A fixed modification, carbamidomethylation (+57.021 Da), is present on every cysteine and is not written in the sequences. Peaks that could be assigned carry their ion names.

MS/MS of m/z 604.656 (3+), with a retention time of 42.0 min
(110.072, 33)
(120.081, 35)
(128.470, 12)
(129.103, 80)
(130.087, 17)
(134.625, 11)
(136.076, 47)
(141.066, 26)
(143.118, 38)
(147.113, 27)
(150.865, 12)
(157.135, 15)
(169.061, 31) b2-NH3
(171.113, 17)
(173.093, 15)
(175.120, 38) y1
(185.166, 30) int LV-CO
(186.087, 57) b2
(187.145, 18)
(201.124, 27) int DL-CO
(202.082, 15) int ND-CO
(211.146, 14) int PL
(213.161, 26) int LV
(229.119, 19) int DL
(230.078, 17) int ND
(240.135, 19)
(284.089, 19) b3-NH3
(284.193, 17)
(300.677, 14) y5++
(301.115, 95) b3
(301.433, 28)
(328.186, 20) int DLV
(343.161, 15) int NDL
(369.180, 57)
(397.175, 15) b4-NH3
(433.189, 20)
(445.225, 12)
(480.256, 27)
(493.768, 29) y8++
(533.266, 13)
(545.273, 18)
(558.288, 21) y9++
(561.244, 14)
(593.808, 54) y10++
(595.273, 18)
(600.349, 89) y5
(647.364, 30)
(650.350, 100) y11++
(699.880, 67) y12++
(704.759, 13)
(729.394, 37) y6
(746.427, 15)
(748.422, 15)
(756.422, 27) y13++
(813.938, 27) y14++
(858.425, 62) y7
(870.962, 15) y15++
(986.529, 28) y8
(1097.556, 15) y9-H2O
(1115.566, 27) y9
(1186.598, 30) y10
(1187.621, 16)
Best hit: ANDLVIAEKEEPLTNR [confident, 99%]
Formula: C77H130N22O28
Theoretical neutral mass: 1810.9425 Da
Bond coverage: 12 of 15
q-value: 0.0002
Taxon: Danio rerio
Precursor neutral mass: 1810.946 Da
Residues the ladder does not order: P12-N15

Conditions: The specimen is from Danio rerio. Sample conditions: material: gastrointestinal tract. The protease used was trypsin. The peptide ions were fragmented by HCD; the mass spectrometer was Q Exactive HF.